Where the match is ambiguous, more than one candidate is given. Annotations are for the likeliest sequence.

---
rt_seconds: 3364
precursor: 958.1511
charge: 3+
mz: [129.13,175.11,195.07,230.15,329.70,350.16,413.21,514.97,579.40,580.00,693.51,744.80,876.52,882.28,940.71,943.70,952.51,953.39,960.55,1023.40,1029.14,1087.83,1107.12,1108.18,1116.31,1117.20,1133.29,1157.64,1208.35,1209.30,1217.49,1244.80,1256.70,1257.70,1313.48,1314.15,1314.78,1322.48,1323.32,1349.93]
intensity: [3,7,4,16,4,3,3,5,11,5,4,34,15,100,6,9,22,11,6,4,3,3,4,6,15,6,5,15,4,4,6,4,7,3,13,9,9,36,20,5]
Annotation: y1 +R at 175.11, y5²⁺ at 329.70, y9 at 1157.64, y9²⁺ at 579.40, y11²⁺ +LD at 693.51, y17²⁺ at 1023.40, y18²⁺ +E at 1087.83, y19²⁺ +G at 1116.31, y21²⁺ +SD at 1217.49, y23²⁺ +PL at 1322.48, b2 +TQ at 230.15, b20²⁺ at 1108.18, b24²⁺ at 1349.93, y3-NH3 at 413.21, y19-H2O²⁺ at 1107.12, b14²⁺ or y19³⁺ at 744.80, y23-H2O²⁺ or y23-NH3²⁺ at 1313.48, parent-H2O³⁺ at 952.51
Proposed sequence: TQPLSDGEVTSRSELDELQEEVVRR
Certainty: 90%
PTMs: none
Matched intensity: 46%
Cleavages seen: 9 of 24
Precursor neutral mass: 2871.431 Da

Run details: The sample was prepared from Mus musculus. For digestion, trypsin was used. The peptide ions were fragmented by HCD; the mass spectrometer was Orbitrap Fusion. The fragment scans are low resolution (about ±0.5 m/z).